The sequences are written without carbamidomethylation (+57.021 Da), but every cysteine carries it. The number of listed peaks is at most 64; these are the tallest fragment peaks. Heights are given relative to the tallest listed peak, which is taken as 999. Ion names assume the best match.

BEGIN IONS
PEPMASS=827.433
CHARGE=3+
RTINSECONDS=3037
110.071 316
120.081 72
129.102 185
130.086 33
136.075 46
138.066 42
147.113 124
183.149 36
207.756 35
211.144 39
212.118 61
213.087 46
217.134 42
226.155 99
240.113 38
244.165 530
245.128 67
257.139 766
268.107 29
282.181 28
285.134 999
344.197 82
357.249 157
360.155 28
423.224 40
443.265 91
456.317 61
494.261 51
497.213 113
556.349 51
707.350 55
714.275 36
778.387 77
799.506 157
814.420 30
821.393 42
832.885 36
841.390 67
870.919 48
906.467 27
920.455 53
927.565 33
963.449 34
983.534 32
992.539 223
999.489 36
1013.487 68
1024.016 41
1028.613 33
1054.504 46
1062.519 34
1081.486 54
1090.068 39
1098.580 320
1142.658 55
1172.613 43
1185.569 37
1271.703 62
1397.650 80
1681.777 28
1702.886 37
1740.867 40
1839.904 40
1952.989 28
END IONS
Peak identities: 147.113: y1 +K, 244.165: y2 +P, 357.249: y3 +L, 456.317: y4 +V, 799.506: y7 +PFV, 927.565: y8 +Q, 1028.613: y9 +T, 1142.658: y10 +N, 1271.703: y11 +E, 1702.886: y15, 992.539: y18(2+) +PLA, 1098.580: y20(2+) +PD, 285.134: b2 +HF, 497.213: b4 +PD, 707.350: b6 +PL, 778.387: b7 +A, 1081.486: b10 +SSE, 1681.777: b15, 841.390: b15(2+), 963.449: b17(2+) +PF, 1062.519: b19(2+) +VV, 129.102: y1-H2O, 130.086: y1-NH3, 226.155: y2-H2O, 983.534: y18-H2O(2+), 1090.068: y20-NH3(2+), 832.885: b15-NH3(2+), 257.139: a2, 183.149: internal-PL-CO, 211.144: internal-PL, 213.087: internal-PD, 217.134: internal-FP-CO, 245.128: internal-FP, 282.181: internal-PLA, 344.197: internal-PFV, 360.155: internal-FPD, 423.224: internal-PDPL, 443.265: internal-PFVV, 494.261: internal-PDPLA, 556.349: internal-PFVVL, 110.071: immonium H, 120.081: immonium F
Proposed peptide: HFPDPLASSEKENTQPFVVLPK (99%)
Modified residues: none
Chemical formula: C114H174N28O34
Theoretical neutral mass: 2479.2747 Da
Intensity explained: 85%
Bond coverage: 15 of 21
Organism: Homo sapiens
Order taken from the database: H1-F2, P3-D4, P5-L6, S8-E10, P16-F17

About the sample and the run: In terms of species, the sample is from Homo sapiens. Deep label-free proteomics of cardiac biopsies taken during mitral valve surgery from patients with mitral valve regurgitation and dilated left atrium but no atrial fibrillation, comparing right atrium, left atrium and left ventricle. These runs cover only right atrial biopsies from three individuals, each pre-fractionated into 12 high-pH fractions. Sample conditions: material: right atrium biopsy; clinical group: mitral valve regurgitation; fraction: 1. Cleaved with trypsin. Recorded with HCD fragmentation (instrument: Q Exactive).